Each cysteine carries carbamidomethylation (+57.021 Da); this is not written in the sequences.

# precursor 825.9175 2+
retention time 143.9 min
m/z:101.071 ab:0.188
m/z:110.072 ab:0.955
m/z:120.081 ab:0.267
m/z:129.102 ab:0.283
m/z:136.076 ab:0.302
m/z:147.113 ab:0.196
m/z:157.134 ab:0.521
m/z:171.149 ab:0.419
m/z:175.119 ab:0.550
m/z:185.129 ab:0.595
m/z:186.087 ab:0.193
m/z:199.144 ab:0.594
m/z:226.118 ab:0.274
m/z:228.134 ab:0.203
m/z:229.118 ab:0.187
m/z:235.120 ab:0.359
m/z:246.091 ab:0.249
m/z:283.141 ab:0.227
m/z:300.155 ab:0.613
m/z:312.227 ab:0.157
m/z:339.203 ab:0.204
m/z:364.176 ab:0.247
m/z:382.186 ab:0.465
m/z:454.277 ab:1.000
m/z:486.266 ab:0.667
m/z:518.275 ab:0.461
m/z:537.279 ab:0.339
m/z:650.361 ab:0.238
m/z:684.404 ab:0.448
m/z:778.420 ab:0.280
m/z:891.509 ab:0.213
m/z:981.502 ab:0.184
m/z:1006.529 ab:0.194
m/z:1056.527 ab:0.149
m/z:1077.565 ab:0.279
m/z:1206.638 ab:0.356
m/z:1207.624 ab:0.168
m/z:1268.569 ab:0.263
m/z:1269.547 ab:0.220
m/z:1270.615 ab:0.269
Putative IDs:
1. ALANGM(ox)ADLQLAQYR [99%]
Calculated monoisotopic mass: 1649.8195 Da; Protein's organism: Bordetella bronchiseptica; Residues whose order the peaks leave open: A1-L2, A3-M6, A12-Y14
Explained peaks: 175.119 y1; 537.279 y4; 650.361 y5; 778.420 y6; 891.509 y7; 1006.529 y8; 1077.565 y9; 185.129 b2; 157.134 a2; 300.155 internal-ADL; 101.071 immonium Q; 136.076 immonium Y

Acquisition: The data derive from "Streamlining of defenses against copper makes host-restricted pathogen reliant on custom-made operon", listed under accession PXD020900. Organism of origin: Bordetella bronchiseptica. French press lysis; ultracentrifugation into soluble and insoluble fractions; short SDS-PAGE stacking, one gel slice per sample, in-gel trypsin digestion; nanoLC C18 500 mm, 170 min gradient; Q Exactive HCD top-15 DDA. Experimental condition: material: cells; medium: Stainer-Scholte medium. Proteins were cut into peptides with trypsin. Acquired on Q Exactive.